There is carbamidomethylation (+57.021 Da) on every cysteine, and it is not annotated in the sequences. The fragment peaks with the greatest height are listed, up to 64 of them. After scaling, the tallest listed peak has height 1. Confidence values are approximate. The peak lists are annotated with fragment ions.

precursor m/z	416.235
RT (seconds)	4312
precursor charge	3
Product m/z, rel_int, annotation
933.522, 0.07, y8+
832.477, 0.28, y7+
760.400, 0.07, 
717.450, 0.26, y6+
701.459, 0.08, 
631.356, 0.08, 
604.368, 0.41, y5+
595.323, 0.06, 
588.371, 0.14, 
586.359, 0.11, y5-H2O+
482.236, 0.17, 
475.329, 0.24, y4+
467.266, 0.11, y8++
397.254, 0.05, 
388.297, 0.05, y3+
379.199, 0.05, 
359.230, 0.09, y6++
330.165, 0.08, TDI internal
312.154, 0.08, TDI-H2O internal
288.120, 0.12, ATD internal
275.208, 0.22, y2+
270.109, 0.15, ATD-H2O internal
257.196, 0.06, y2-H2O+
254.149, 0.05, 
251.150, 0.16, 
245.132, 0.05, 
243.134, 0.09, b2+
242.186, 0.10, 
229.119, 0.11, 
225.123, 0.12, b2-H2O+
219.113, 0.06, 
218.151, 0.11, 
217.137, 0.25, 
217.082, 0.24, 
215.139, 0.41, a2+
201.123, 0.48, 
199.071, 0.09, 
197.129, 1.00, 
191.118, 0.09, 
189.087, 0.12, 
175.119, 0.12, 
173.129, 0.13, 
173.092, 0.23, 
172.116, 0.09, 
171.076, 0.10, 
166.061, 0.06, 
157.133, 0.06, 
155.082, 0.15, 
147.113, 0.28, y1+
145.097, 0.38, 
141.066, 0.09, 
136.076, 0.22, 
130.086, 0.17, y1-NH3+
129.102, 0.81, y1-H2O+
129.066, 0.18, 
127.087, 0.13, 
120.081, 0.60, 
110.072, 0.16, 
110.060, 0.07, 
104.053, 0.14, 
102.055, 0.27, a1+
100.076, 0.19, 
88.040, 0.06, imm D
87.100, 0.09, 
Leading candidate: ELATDIESLKK
Probability correct: 99%
Modifications: none
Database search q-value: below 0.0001
Stretches of unproven order: E1-L2

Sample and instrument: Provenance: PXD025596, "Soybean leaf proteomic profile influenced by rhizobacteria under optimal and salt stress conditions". The sample analysed here came from Glycine max. Sample details: material: leaf; setting: growth chamber, vermiculite; time: 28 days after planting. Digestion of the proteins employed trypsin. Spectra from Q Exactive HF.